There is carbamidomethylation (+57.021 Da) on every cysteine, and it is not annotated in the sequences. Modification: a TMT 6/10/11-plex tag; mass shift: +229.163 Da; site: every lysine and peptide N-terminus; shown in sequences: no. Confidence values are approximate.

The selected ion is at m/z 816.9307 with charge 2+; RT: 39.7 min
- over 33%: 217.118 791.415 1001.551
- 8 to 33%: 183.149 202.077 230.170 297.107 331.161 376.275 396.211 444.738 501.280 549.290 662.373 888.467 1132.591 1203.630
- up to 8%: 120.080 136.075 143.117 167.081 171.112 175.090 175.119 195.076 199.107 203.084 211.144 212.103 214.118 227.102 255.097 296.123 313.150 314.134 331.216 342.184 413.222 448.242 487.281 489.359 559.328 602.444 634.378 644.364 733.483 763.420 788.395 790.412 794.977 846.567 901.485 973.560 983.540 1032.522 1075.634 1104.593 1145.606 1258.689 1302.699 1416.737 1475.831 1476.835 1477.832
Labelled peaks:
- 791.415: b5
- 217.118: y2
- 1001.551: b7
- 662.373: b4
- 549.290: b3
- 1203.630: b9
- 230.170: whole tag
- 1132.591: b8
- 183.149: internal PI-CO
- 888.467: b6
- 331.161: y3
- 211.144: internal PI
- 314.134: y3-NH3
- 763.420: a5
- 973.560: a7
- 199.107: y2-H2O
- 203.084: internal MA
- 342.184: internal PIM
- 1302.699: b10
- 448.242: b2
- 212.103: internal NP
- 313.150: y3-H2O
- 634.378: a4
- 413.222: internal PIMA
- 983.540: b7-H2O
- 1416.737: b11
- 644.364: b4-H2O
- 1104.593: a8
- 171.112: internal AV
- 175.090: internal MA-CO
- 143.117: internal AV-CO
- 214.118: internal VN
- 227.102: internal EP
Rank 1: SMTIEPIMAVNPT [0.99]
Precursor mass error: +0.2 ppm
Bonds covered: 10 of 12
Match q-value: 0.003
Neutral mass: 1631.847 Da
Specificity: one end was not made by the enzyme
Order not shown by the fragments: S1-M2, P12-T13

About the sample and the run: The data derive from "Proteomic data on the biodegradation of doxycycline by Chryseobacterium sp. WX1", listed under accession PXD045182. The biological source of the sample is Chryseobacterium sp. P567. Conditions of this sample: strain: WX1; material: cells; time: 24 h; medium: doxycycline degradation medium. Proteolysis was carried out with trypsin. Recorded with HCD fragmentation (instrument: Orbitrap Exploris 480).